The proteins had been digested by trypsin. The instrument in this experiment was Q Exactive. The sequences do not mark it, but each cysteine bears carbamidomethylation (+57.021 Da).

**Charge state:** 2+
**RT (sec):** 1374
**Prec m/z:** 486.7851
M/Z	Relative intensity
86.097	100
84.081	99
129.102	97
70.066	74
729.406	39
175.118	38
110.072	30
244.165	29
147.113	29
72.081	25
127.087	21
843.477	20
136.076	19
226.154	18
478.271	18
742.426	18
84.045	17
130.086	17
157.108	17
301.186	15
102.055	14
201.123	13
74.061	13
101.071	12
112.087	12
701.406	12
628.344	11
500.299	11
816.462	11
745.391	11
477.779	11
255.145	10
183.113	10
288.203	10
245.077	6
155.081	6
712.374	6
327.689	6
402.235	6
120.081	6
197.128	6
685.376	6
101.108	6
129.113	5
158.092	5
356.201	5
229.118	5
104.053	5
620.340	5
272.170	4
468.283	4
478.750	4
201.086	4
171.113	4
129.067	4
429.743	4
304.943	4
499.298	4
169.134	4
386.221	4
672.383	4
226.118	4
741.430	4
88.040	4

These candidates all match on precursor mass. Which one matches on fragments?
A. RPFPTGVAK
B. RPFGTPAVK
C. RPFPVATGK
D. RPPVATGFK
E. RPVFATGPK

E, namely RPVFATGPK.

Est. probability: 99%
Labelled peaks: 70.066 P immonium, 72.081 V immonium, 74.061 T immonium, 84.081 K-NH3 immonium, 101.108 K immonium, 112.087 R-NH3 immonium, 120.081 F immonium, 129.102 y1-H2O, 129.113 a1, 130.086 y1-NH3, 147.113 y1, 226.154 y2-H2O, 244.165 y2, 301.186 y3, 327.689 b6-H2O++, 356.201 b7-H2O++, 402.235 y4, 477.779 prec-H2O++, 478.271 prec-NH3++, 500.299 b4, 620.340 y6, 672.383 b6, 701.406 a7, 712.374 b7-NH3, 729.406 b7, 816.462 y8